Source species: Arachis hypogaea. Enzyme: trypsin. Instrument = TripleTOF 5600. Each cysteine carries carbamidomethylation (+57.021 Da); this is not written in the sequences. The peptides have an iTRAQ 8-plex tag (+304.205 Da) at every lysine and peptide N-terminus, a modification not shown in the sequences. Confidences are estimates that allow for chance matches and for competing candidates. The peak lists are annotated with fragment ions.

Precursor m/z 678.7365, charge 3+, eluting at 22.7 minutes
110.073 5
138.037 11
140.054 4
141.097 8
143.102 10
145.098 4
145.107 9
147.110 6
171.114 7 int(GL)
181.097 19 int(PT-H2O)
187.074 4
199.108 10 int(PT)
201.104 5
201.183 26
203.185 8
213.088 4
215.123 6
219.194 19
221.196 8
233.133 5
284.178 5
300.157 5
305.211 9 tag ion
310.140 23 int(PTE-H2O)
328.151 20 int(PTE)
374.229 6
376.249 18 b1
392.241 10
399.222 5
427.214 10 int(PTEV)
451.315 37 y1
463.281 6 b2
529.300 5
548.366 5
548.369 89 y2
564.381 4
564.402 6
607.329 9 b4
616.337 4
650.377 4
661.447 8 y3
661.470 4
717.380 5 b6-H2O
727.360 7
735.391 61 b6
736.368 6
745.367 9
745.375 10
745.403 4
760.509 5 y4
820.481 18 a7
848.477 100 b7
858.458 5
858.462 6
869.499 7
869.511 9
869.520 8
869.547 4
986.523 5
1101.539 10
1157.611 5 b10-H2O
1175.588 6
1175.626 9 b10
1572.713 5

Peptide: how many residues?
Residues: 15.

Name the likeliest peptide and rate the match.
ASSGAGLPTEVVIPK [very high, 99%]

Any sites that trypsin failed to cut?
None present.